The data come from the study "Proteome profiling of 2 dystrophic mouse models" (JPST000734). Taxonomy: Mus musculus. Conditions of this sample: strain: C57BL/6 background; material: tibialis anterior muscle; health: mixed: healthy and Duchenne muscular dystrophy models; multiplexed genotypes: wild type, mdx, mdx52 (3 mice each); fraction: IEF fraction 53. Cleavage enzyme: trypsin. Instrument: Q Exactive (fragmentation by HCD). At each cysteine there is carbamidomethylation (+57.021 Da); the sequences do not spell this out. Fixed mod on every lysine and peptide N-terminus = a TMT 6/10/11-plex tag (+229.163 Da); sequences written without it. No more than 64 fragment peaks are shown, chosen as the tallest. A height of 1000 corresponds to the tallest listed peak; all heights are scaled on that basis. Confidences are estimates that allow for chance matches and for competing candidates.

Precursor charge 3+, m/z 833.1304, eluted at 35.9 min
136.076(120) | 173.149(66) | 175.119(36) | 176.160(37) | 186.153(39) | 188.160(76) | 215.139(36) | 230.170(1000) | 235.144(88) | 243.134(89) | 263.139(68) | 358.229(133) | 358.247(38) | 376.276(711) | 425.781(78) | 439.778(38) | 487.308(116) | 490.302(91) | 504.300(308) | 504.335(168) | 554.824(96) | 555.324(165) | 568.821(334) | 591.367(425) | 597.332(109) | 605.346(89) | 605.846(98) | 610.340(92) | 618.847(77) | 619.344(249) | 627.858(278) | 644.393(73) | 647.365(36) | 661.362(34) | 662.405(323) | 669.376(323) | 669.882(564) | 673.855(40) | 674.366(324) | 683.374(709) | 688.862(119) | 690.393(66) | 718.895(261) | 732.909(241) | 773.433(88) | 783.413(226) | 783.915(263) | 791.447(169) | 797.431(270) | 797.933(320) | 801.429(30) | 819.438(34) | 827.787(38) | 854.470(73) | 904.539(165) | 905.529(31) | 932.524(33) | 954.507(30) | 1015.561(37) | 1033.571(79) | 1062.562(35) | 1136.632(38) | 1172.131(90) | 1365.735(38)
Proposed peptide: unknown